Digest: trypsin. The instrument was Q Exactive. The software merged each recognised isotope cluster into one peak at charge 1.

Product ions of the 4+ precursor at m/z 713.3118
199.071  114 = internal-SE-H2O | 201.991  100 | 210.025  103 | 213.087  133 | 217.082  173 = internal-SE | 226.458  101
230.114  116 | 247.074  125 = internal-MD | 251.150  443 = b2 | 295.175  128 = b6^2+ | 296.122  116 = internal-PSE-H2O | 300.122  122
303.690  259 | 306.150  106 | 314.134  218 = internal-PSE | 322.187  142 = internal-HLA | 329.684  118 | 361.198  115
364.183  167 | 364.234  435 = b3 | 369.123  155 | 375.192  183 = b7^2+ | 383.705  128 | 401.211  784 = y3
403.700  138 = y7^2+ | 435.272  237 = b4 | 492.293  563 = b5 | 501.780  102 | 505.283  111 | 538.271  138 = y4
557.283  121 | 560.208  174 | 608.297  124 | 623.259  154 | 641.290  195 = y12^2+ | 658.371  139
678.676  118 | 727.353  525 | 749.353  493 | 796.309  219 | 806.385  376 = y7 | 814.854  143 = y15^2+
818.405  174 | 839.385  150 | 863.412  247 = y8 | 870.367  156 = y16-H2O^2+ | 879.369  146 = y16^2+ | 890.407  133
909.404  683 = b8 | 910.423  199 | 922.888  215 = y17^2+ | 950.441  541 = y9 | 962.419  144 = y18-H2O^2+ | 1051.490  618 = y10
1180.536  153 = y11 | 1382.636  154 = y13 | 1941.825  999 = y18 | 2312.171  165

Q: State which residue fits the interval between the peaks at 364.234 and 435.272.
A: Subtraction gives 71.038, which matches the residue mass of alanine (A) (71.037).

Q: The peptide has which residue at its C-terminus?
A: Arginine (R).

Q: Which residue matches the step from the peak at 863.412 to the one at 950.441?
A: With a residue mass of 87.032, serine (S) matches the gap of 87.029.

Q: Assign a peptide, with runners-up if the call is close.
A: LHLAGPC(cam)C(cam)PSEMDTTETSGPGNHPER
Confidence in the match: 99%